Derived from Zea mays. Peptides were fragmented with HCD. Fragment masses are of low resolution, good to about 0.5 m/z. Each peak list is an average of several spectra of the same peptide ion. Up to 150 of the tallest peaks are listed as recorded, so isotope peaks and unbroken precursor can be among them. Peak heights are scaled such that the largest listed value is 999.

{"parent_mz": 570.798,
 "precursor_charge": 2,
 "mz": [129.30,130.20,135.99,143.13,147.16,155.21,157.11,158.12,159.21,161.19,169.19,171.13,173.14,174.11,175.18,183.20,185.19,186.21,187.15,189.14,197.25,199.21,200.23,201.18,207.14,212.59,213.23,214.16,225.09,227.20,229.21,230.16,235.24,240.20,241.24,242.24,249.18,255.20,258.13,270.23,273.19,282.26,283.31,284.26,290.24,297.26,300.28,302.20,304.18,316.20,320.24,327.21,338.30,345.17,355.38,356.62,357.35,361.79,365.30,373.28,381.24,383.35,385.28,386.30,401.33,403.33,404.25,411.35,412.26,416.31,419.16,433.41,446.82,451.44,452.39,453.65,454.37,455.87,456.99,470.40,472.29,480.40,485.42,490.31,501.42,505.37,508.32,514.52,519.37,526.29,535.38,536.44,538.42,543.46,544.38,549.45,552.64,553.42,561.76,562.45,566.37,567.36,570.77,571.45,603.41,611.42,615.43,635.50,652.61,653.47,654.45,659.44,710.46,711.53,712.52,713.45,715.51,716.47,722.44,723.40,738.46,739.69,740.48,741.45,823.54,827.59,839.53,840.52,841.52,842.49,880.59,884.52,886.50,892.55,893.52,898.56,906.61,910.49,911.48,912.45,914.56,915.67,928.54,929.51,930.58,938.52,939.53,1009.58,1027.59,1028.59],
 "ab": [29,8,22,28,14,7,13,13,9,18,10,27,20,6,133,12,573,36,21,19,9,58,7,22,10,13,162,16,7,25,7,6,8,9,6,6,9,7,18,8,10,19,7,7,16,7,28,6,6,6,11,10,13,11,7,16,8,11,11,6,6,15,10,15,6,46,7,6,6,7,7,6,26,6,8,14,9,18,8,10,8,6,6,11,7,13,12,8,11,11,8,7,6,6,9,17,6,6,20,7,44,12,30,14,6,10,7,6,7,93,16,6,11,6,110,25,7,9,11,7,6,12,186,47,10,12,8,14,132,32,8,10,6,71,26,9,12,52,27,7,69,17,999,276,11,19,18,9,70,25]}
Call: LVSTSSYLDR
Match confidence: 99%
Calculated monoisotopic mass: 1139.5823 Da
Residues the ladder does not order: L8-D9
Peak labels:
- y(1), 175.18
- y(3), 403.33
- y(4), 566.37
- y(5), 653.47
- y(6), 740.48
- y(7), 841.52
- y(8), 928.54
- y(9), 1027.59
- b(2), 213.23
- b(3), 300.28
- y(8)-18, 910.49
- a(2), 185.19
- y(3) isotope, 404.25
- y(4) isotope, 567.36
- y(5) isotope, 654.45
- y(6) isotope, 741.45
- y(7) isotope, 842.49
- y(8) isotope, 929.51
- y(9) isotope, 1028.59